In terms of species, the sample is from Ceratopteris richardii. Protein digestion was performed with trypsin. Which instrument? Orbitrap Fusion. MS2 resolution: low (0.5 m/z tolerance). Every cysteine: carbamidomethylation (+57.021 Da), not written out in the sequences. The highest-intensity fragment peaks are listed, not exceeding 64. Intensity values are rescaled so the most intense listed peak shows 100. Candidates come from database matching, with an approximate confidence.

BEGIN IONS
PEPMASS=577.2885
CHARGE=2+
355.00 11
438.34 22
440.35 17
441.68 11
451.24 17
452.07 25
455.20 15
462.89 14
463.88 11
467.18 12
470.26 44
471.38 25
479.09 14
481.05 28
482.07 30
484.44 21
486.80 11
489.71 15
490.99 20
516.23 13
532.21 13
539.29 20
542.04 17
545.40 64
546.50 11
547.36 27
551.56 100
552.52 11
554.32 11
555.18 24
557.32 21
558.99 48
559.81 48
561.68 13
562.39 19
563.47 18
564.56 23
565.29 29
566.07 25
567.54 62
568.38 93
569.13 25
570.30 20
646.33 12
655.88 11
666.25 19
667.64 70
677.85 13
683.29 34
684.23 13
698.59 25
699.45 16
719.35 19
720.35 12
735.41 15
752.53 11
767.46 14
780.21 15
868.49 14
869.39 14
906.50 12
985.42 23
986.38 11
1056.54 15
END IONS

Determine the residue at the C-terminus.
K, lysine.

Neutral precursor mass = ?
1152.562 Da, from (m/z − 1.00728) × 2.

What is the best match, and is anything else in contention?
* PAAM[Oxidation]TVFWSK (99%)

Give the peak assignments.
470.26: b(5)-H2O
568.38: p-H2O++
666.25: y(5)
767.46: y(6)
985.42: y(8)
986.38: y(8) isotope
1056.54: y(9)

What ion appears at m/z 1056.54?
The ion observed at m/z 1056.54 is y(9). It represents the last 9 residues (AAMTVFWSK), charge 1+.

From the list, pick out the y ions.
y5, y6, y8 and y9.